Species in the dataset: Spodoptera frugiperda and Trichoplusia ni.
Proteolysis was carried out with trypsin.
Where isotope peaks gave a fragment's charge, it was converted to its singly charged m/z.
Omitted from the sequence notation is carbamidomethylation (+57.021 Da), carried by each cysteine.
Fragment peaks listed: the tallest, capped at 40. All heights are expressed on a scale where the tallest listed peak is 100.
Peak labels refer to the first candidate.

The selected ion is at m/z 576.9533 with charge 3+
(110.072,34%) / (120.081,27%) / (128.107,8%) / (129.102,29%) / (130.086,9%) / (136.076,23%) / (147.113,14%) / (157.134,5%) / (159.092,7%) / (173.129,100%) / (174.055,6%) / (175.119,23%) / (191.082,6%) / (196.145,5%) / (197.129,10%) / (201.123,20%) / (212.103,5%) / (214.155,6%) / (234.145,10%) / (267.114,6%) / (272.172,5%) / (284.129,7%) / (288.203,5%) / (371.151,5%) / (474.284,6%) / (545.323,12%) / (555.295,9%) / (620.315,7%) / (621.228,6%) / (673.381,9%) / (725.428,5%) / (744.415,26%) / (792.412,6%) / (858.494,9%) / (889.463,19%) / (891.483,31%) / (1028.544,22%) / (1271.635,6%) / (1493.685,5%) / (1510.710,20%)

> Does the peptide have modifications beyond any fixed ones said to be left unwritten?
No modification to report.

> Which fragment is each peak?
y1 +R 175.119, y2 +L 288.203, y3 +W 474.284, y4 +A 545.323, y5 +Q 673.381, y6 +A 744.415, y7 +F 891.483, y8 +H 1028.544, y10 +NE 1271.635, b2 +TV 201.123, y12-H2O 1510.710, a2 173.129, immonium H 110.072, immonium F 120.081, immonium W 159.092

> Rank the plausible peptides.
TVQENEHFAQAWLR, 99%